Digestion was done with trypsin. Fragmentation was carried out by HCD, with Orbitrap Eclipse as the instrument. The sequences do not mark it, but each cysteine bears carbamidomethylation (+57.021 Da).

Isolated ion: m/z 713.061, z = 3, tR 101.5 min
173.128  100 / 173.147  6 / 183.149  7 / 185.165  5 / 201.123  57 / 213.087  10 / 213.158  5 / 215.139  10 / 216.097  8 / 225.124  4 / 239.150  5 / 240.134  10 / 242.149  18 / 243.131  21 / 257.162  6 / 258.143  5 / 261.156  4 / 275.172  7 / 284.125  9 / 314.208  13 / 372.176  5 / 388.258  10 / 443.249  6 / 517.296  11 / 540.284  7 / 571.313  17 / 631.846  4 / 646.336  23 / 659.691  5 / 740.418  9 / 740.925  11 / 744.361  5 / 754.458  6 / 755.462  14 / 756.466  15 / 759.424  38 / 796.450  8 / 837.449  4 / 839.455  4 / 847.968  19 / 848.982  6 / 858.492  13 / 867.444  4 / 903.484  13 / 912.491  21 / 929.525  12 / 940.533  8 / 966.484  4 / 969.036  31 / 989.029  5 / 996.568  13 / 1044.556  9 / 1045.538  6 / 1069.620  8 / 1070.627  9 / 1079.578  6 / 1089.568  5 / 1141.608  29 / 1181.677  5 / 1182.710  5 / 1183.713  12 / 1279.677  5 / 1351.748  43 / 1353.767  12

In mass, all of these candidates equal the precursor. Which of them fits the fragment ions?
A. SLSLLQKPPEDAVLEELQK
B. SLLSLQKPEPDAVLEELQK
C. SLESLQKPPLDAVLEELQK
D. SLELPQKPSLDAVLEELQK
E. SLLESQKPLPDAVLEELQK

E

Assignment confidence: confident, 99%
Annotated peaks: 173.128 -> a2, 201.123 -> b2, 1351.748 -> y12, 759.424 -> y6, 969.036 -> y17^2+, 1141.608 -> y10, 646.336 -> y5, 912.491 -> y16^2+, 847.968 -> y15^2+, 242.149 -> internal LQ, 571.313 -> y10^2+, 996.568 -> b9, 858.492 -> y7, 314.208 -> b3, 903.484 -> y16-H2O^2+, 929.525 -> y8, 517.296 -> y4, 740.925 -> y13^2+ M+1, 213.087 -> internal PD, 388.258 -> y3, 740.418 -> y13^2+, 284.125 -> internal PDA, 1044.556 -> y9, 216.097 -> internal SQ, 275.172 -> y2, 443.249 -> b4, 257.162 -> y2-H2O, 1279.677 -> b12, 185.165 -> internal VL-CO, 258.143 -> y2-NH3, 372.176 -> internal LEE, 213.158 -> internal VL, 839.455 -> y15-NH3^2+